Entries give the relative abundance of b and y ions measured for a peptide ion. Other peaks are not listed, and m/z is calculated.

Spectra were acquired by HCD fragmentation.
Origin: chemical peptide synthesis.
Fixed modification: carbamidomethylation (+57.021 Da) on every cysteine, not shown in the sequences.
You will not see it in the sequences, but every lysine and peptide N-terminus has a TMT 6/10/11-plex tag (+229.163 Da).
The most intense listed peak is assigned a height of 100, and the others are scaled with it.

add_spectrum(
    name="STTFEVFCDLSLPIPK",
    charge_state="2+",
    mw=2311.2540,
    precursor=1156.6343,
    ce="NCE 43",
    mz=[317.202, 376.276, 418.250, 473.328, 519.298, 586.413, 666.366, 683.465, 795.409, 894.477, 1041.545, 1201.576, 1316.603, 1429.687],
    intensity=[13, 12, 9, 100, 17, 2, 14, 8, 51, 25, 7, 3, 11, 2],
    ion=["b1", "y1", "b2", "y2", "b3", "y3", "b4", "y4", "b5", "b6", "b7", "b8", "b9", "b10"]
)

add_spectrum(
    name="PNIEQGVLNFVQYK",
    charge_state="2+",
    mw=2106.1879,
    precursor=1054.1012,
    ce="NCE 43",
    mz=[327.223, 376.276, 441.266, 539.339, 554.350, 667.398, 683.393, 766.466, 811.451, 868.473, 913.534, 967.541, 1027.577, 1080.625, 1140.661, 1194.668, 1239.730, 1296.751, 1341.736, 1440.805],
    intensity=[2, 75, 100, 55, 43, 36, 57, 17, 32, 57, 7, 33, 6, 11, 5, 17, 1, 3, 3, 1],
    ion=["b1", "y1", "b2", "y2", "b3", "y3", "b4", "y4", "b5", "b6", "y5", "b7", "y6", "b8", "y7", "b9", "y8", "y9", "b10", "b11"]
)

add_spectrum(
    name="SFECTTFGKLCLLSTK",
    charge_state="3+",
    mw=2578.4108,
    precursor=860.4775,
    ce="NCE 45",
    mz=[317.202, 376.276, 464.271, 477.323, 564.355, 593.313, 677.440, 753.344, 758.897, 790.524, 815.439, 854.392, 895.455, 950.554, 951.997, 955.439, 1063.638, 1102.508, 1159.529],
    intensity=[100, 91, 50, 51, 77, 76, 42, 43, 30, 20, 11, 40, 12, 30, 7, 40, 16, 27, 28],
    ion=["b1", "y1", "b2", "y2", "y3", "b3", "y4", "b4", "b9^2+", "y5", "b10^2+", "b5", "b11^2+", "y6", "b12^2+", "b6", "y7", "b7", "b8"]
)

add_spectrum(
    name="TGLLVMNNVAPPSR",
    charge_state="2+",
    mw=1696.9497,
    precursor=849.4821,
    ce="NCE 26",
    mz=[175.119, 331.218, 388.239, 456.257, 501.323, 527.294, 614.407, 713.476, 740.405, 844.516, 854.448, 958.559, 985.488, 1084.557, 1171.671, 1197.641, 1242.708, 1367.746],
    intensity=[14, 27, 10, 100, 35, 27, 46, 39, 7, 16, 12, 6, 29, 22, 12, 6, 36, 9],
    ion=["y1", "b1", "b2", "y4", "b3", "y5", "b4", "b5", "y7", "b6", "y8", "b7", "y9", "y10", "b9", "y11", "b10", "y13"]
)

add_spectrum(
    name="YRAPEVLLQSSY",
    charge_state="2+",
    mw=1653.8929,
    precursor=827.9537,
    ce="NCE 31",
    mz=[182.081, 269.113, 356.145, 473.271, 484.204, 529.813, 549.335, 586.355, 597.288, 620.372, 650.385, 693.901, 737.417, 846.467, 945.536, 1058.620, 1171.704, 1299.762, 1386.794],
    intensity=[13, 12, 4, 12, 6, 48, 4, 54, 2, 4, 100, 46, 23, 13, 15, 29, 29, 12, 2],
    ion=["y1", "y2", "y3", "b6^2+", "y4", "b7^2+", "b2", "b8^2+", "y5", "b3", "b9^2+", "b10^2+", "b11^2+", "b5", "b6", "b7", "b8", "b9", "b10"]
)

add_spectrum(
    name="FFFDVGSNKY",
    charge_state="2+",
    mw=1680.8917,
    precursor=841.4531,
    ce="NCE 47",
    mz=[377.239, 524.307, 539.339, 653.382, 671.375, 740.414, 786.402, 797.435, 885.471, 896.504, 942.492, 1011.531],
    intensity=[100, 40, 14, 6, 12, 6, 68, 10, 4, 6, 4, 2],
    ion=["b1", "b2", "y2", "y3", "b3", "y4", "b4", "y5", "b5", "y6", "b6", "y7"]
)

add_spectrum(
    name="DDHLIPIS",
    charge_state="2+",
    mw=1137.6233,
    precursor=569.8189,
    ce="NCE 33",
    mz=[219.134, 316.187, 345.197, 355.687, 412.229, 429.271, 460.224, 460.756, 597.283, 710.367, 823.451],
    intensity=[8, 67, 3, 48, 20, 3, 21, 6, 70, 100, 82],
    ion=["y2", "y3", "b1", "b4^2+", "b5^2+", "y4", "b2", "b6^2+", "b3", "b4", "b5"]
)

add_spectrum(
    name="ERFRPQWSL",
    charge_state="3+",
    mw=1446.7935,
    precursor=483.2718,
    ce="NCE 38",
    mz=[132.102, 219.134, 258.161, 359.213, 405.213, 409.745, 458.272, 515.314, 522.301, 545.301, 615.341, 630.325, 658.857, 662.382, 786.426, 818.483, 933.494],
    intensity=[100, 84, 52, 20, 12, 32, 96, 8, 88, 20, 28, 12, 20, 4, 4, 4, 12],
    ion=["y1", "y2", "b2^2+", "b1", "y3", "b4^2+", "b5^2+", "b2", "b6^2+", "y8^2+", "b7^2+", "y5", "b8^2+", "b3", "y6", "b4", "y7"]
)

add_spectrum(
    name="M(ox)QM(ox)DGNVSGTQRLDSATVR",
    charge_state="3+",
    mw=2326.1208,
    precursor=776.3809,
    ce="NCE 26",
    mz=[175.119, 274.187, 375.235, 377.206, 523.291, 533.304, 602.326, 645.842, 648.331, 695.376, 752.397, 761.415, 767.327, 780.908, 838.422, 897.919, 938.391, 975.969, 976.954, 1027.478, 1077.012],
    intensity=[56, 4, 4, 8, 8, 88, 12, 4, 8, 4, 4, 16, 12, 100, 12, 16, 8, 8, 8, 8, 8],
    ion=["y1", "y2", "y3", "b1", "y9^2+", "y5", "y11^2+", "y12^2+", "y6", "y13^2+", "y14^2+", "y7", "b4", "y15^2+", "y16^2+", "b14^2+", "b6", "y18^2+", "b16^2+", "b17^2+", "b18^2+"]
)

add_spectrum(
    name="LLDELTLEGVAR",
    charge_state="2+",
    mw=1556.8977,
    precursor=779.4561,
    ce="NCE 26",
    mz=[175.119, 246.156, 343.254, 402.246, 456.338, 531.289, 571.365, 644.373, 700.408, 745.420, 813.492, 858.504, 987.547, 1027.624, 1102.574, 1156.666, 1213.688, 1215.658, 1312.756, 1383.793],
    intensity=[22, 3, 46, 55, 26, 6, 100, 6, 17, 12, 13, 22, 91, 13, 29, 44, 8, 48, 10, 18],
    ion=["y1", "y2", "b1", "y4", "b2", "y5", "b3", "y6", "b4", "y7", "b5", "y8", "y9", "b7", "y10", "b8", "b9", "y11", "b10", "b11"]
)

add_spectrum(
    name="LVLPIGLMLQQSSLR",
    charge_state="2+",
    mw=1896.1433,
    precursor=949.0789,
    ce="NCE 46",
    mz=[175.119, 288.203, 343.254, 375.235, 442.323, 462.267, 555.407, 590.326, 718.384, 765.544, 822.565, 831.468, 935.649, 1132.614, 1342.751],
    intensity=[21, 4, 100, 3, 42, 3, 19, 2, 1, 2, 7, 1, 2, 1, 3],
    ion=["y1", "y2", "b1", "y3", "b2", "y4", "b3", "y5", "y6", "b5", "b6", "y7", "b7", "y10", "y12"]
)

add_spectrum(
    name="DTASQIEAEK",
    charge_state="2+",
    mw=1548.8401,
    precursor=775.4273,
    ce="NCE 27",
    mz=[345.197, 376.276, 446.245, 505.318, 517.282, 576.355, 604.314, 705.398, 732.373, 818.482, 845.457, 946.541, 974.499, 1033.573, 1045.536, 1104.610, 1174.579, 1205.657],
    intensity=[86, 100, 40, 31, 47, 72, 26, 56, 44, 34, 33, 12, 30, 18, 11, 13, 17, 18],
    ion=["b1", "y1", "b2", "y2", "b3", "y3", "b4", "y4", "b5", "y5", "b6", "y6", "b7", "y7", "b8", "y8", "b9", "y9"]
)